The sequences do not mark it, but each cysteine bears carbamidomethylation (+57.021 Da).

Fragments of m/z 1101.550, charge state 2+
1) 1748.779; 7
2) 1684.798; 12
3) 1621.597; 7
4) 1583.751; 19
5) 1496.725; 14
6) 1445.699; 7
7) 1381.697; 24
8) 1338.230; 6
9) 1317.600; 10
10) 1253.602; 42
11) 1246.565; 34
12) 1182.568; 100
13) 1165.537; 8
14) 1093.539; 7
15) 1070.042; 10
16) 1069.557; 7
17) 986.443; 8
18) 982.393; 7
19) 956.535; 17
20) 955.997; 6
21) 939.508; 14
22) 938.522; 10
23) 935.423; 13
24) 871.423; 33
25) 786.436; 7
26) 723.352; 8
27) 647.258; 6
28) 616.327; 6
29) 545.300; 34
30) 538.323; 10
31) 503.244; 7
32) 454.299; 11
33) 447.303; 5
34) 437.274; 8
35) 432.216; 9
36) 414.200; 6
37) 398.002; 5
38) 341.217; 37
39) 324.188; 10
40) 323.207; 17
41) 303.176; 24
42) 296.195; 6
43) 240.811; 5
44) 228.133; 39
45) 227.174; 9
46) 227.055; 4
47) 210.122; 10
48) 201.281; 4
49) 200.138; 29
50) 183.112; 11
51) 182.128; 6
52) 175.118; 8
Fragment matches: 175.118 -> y1 +R | 303.176 -> y2 +Q | 432.216 -> y3 +E | 545.300 -> y4 +I | 935.423 -> y7 +M[+15.9949]QD | 1246.565 -> y10 +PVD | 1317.600 -> y11 +A | 1445.699 -> y12 +K | 723.352 -> y12(2+) | 228.133 -> b2 +QV | 341.217 -> b3 +I | 454.299 -> b4 +L | 956.535 -> b9 | 871.423 -> y7-CH4SO | 986.443 -> y8-CH4SO | 1182.568 -> y10-CH4SO | 1253.602 -> y11-CH4SO | 1381.697 -> y12-CH4SO | 1496.725 -> y13-CH4SO | 1583.751 -> y14-CH4SO | 1684.798 -> y15-CH4SO | 210.122 -> b2-H2O | 323.207 -> b3-H2O | 324.188 -> b3-NH3 | 437.274 -> b4-NH3 | 538.323 -> b5-NH3 | 938.522 -> b9-H2O | 939.508 -> b9-NH3 | 200.138 -> a2 | 1069.557 -> precursor-CH4SO(2+) | 227.174 -> int. IL
Leading candidate: QVILTSDKAPVDM[+15.9949]QDIEQR
Posterior probability: 0.99
Not ruled out: n/a
Molecular formula: C92H156N26O34S; Calculated monoisotopic mass: 2201.0998 Da; Matched intensity: 82%; Backbone bonds with an ion: 11 of 18; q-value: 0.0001; Taxon: Flavobacterium johnsoniae; Observed mass: 2201.085 Da; Order not shown by the fragments: Q1-V2, T5-D7, P10-D12, M13-D15

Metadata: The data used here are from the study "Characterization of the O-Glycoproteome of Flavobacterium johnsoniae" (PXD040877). The sample under study is from Flavobacterium johnsoniae UW101. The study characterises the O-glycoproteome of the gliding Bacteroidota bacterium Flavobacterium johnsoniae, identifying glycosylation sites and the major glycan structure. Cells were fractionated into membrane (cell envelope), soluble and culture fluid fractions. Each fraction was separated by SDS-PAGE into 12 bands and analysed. Sample conditions: strain: UW101; material: soluble fraction; extract: SDS-PAGE gel bands, trypsin digest. Peptides were generated by digestion with trypsin. Spectra from Orbitrap Fusion Lumos.